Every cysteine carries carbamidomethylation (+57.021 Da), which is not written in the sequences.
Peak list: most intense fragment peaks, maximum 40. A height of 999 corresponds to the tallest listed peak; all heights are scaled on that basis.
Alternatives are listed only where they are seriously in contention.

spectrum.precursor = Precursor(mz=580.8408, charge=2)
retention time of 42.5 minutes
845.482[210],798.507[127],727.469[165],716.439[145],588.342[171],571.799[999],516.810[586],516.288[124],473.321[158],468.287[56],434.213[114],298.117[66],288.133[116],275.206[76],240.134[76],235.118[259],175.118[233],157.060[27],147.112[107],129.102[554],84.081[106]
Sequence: GAPHAPLIEKK (50%) or GAPHAPLLEKK (50%)
The sequence fits with Ile and with Leu.
Peak assignments (first sequence):
516.81 y9^2
129.10 y1-H2O
727.47 y6
798.51 y7
516.29 internal PHAPL
434.21 b5
147.11 y1
84.08 Imm-K-NH3
275.21 y2
468.29 y8^2
Likely interfering peptide: EWEKDGIKR, charge 2, m/z 580.80; its peaks: y1 175.12, y4 473.32, y5 588.34, y6 716.44, y7 845.48

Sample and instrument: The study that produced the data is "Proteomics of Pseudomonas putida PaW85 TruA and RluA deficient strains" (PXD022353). Sample origin: Pseudomonas putida KT2440. Sample conditions: strain: PaW85 (KT2440 isogenic); material: whole cells; genotype: rluA deletion; medium: M9 glucose + casamino acids; time: mid-log phase. The protein sample was treated with trypsin for digestion. Mass spectrometer: LTQ Orbitrap XL.